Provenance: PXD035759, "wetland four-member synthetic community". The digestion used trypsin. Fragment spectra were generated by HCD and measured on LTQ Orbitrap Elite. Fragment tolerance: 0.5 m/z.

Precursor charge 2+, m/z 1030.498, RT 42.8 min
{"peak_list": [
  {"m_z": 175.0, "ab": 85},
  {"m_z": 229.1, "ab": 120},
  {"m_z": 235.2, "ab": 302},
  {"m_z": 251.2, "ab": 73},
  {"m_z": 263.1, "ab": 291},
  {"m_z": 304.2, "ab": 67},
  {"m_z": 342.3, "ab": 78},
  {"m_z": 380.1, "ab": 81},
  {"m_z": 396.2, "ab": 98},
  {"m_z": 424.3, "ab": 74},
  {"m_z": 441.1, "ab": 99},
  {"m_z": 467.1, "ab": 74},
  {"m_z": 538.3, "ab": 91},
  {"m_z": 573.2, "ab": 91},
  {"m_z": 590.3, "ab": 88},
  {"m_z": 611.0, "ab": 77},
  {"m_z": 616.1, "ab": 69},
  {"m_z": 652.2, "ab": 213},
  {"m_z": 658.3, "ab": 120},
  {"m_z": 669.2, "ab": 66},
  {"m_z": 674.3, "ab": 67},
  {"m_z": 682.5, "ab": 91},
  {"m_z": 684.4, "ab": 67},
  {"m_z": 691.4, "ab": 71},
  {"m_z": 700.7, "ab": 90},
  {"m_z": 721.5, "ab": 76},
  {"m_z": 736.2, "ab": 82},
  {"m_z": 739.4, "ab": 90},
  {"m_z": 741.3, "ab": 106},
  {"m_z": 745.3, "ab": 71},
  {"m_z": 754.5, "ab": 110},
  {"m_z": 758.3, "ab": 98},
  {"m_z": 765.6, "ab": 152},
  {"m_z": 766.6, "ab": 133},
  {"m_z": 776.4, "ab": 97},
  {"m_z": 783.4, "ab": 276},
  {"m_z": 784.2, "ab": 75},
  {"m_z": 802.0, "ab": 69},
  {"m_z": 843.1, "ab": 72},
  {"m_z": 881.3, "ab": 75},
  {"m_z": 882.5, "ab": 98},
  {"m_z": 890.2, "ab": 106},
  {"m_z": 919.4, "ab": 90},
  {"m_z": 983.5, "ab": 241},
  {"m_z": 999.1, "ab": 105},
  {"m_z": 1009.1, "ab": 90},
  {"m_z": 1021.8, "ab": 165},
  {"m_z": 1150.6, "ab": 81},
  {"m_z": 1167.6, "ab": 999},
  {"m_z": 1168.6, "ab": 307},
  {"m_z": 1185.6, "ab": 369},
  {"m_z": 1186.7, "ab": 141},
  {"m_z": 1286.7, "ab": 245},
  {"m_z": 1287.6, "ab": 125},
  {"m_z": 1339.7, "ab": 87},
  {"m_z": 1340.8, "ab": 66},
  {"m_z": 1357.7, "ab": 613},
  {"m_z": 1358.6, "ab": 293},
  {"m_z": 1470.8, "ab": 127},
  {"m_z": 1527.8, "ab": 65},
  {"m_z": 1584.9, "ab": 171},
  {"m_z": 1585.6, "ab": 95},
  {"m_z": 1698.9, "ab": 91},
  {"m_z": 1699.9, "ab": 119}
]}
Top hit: YVVNGGIATW(+15.99)TVMNAYER - 0.95; or YVVNGGIATWTVM(+15.99)NAYER - 0.05
The site of the modification is ambiguous.
Elemental formula: C92H138N24O28S
Monoisotopic mass: 2058.9833 Da
Bond coverage: 14 of 17
Peaks accounted for (first sequence):
1167.6  y(9)-H2O
1357.7  y(11)
1185.6  y(9)
1168.6  y(9)-H2O iso1
235.2  a(2)
1358.6  y(11) iso1
263.1  b(2)
783.4  y(6)
1286.7  y(10)
983.5  y(8)
1584.9  y(14)
1021.8  prec-H2O++
1186.7  y(9) iso1
1470.8  y(12)
1287.6  y(10) iso1
1699.9  y(15) iso1
882.5  y(7)
538.3  y(4)
573.2  b(6)-NH3
1698.9  y(15)
590.3  b(6)
1339.7  y(11)-H2O
736.2  y(12)++
784.2  y(6) iso1
467.1  y(3)
304.2  y(2)
1340.8  y(11)-H2O iso1
1527.8  y(13)